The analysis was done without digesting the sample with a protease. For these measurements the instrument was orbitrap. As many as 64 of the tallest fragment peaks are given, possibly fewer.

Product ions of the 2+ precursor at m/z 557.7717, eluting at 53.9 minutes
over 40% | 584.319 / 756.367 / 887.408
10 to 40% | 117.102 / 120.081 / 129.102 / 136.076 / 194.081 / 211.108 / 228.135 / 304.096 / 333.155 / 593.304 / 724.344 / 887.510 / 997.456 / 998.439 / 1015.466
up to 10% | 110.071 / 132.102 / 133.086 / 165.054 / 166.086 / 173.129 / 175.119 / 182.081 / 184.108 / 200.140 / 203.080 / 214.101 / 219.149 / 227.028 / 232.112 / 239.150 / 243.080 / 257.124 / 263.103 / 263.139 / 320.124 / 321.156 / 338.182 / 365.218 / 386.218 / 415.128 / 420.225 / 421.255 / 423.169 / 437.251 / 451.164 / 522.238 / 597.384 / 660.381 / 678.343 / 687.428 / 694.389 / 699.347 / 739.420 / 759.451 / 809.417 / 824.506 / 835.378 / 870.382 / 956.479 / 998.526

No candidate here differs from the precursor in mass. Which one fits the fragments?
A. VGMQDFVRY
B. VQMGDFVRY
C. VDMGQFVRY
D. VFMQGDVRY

The answer is B.

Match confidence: 99%
Fragment assignments: immonium F = 120.081, immonium Y = 136.076, y1 = 182.081, a2 = 200.140, b2-NH3 = 211.108, b2 = 228.135, internal DF = 263.103, internal MGD = 304.096, internal GDF = 320.124, y2-NH3 = 321.156, y2 = 338.182, y3-NH3 = 420.225, y3 = 437.251, internal MGDF = 451.164, y4 = 584.319, y5 = 699.347, y6 = 756.367, y7-NH3 = 870.382, y7 = 887.408, y8-H2O = 997.456, y8-NH3 = 998.439, y8 = 1015.466
Further peaks fit a co-eluting peptide: VQQVQRLPF (2+, m/z 557.82): y1 = 166.086, y2 = 263.139, y5 = 660.381, b6 = 739.420, y6 = 759.451, y7 = 887.510